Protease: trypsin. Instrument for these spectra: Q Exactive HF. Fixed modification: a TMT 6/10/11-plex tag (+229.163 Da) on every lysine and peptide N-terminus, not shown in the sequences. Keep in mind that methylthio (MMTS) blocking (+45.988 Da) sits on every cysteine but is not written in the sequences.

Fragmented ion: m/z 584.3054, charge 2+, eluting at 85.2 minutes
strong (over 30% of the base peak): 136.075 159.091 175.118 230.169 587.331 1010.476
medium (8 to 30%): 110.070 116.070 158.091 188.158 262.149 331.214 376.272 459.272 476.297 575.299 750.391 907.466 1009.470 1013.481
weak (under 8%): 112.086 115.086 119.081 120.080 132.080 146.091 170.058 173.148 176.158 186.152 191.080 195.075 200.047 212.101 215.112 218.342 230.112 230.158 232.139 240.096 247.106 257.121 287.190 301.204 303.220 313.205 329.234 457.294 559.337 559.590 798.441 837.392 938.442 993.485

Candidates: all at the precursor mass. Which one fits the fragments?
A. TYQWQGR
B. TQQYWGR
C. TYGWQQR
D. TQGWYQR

B, sequence TQQYWGR. Ion types: b and y; matched: 5 for A, 8 for B, 4 for C and 5 for D.

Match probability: 0.98
Peak annotations: 112.086 is R-NH3 immonium; 136.075 is Y immonium; 158.091 is y_1-NH3; 159.091 is W immonium; 175.118 is y_1; 215.112 is y_2-NH3; 230.169 is tag ion; 232.139 is y_2; 303.220 is a_1; 331.214 is b_1; 459.272 is b_2; 559.337 is a_3; 575.299 is parent-H2O++; 587.331 is b_3; 750.391 is b_4; 837.392 is y_6; 993.485 is b_6